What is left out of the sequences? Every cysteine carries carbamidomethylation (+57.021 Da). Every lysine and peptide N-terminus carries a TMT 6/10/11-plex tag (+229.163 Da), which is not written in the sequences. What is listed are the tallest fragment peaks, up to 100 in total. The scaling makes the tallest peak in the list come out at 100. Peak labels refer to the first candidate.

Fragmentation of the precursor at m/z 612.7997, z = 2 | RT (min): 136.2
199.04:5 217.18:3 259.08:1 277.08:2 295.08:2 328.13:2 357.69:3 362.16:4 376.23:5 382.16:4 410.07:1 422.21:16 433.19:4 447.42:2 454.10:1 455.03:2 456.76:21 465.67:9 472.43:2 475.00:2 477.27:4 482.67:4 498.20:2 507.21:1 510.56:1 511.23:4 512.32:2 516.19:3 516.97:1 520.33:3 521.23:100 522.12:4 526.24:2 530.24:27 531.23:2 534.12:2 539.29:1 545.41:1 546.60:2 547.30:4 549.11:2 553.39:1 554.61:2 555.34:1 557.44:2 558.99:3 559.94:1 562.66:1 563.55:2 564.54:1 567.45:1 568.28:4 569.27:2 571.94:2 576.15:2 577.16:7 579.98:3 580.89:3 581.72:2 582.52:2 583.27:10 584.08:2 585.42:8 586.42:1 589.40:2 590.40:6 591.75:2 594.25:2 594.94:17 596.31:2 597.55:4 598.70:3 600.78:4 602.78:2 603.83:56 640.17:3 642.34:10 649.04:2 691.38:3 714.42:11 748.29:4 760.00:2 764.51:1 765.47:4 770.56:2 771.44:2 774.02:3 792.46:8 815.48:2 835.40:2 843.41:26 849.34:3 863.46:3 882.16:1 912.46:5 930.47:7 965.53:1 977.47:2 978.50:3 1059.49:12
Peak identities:
382.16 y3+ +SEF
511.23 y4+ +E
640.17 y5+ +E
585.42 b3+ +NQL
714.42 b4+ +E
843.41 b5+ +E
930.47 b6+ +S
1059.49 b7+ +E
277.08 y2-H2O+
863.46 y7-H2O+
568.28 b3-NH3+
912.46 b6-H2O+
603.83 precursor-H2O++
512.32 y4+ isotope
569.27 b3-NH3+ isotope
586.42 b3+ isotope
Possible peptides:
1) NQLEESEF (99%)
Modifications: only the fixed ones | Precursor mass error: -2.0 ppm | Bonds covered: 5 of 7 | Termini: one end was not made by the enzyme | Stretches of unproven order: N1-L3

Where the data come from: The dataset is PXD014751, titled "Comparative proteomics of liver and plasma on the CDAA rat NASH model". This one is from Rattus norvegicus. Recorded for this sample: strain: Han Wistar (RjHan:WI); time: 12 weeks on diet; diet: CDAA and CSAA animals mixed in one TMT plex. The protease used was trypsin. For these measurements the instrument was Orbitrap Fusion Lumos and fragmentation was done by CID. Fragment m/z values are accurate only to about 0.5.